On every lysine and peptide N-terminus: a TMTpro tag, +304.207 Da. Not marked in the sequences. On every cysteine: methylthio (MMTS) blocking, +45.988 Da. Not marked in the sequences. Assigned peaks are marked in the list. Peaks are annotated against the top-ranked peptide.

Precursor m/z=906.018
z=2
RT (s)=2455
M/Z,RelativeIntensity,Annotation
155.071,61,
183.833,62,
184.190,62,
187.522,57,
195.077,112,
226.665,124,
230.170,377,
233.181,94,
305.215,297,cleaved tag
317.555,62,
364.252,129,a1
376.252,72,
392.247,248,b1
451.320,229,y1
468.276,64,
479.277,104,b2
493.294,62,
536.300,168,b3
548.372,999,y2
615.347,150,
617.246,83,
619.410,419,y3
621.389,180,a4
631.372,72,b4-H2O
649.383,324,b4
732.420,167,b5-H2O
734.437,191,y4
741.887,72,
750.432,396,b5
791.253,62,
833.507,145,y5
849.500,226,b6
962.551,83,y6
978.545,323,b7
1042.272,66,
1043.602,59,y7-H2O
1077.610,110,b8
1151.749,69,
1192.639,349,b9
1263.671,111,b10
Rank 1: SSGLTVEVDAPK (almost certain)
Chemical formula: C67[13C]14H137N15[15N]4O26 | Calculated mass: 1810.0333 Da | Bonds covered: 11 of 11 | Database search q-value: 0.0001 | Source protein: Keratin, type I cytoskeletal 18 (KRT18, P05783) | Organism: Homo sapiens | Specificity: one end was not made by the enzyme | Order not fixed by the main ion series: none

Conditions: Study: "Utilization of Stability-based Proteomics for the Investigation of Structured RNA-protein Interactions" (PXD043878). Organism(s): Homo sapiens. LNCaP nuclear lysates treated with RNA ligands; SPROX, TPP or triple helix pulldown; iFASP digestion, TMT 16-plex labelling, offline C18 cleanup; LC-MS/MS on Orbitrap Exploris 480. Recorded for this sample: strain: LNCaP; material: nuclear lysate. The sample was digested using trypsin. The instrument was Orbitrap Exploris 480, and the fragmentation method was HCD.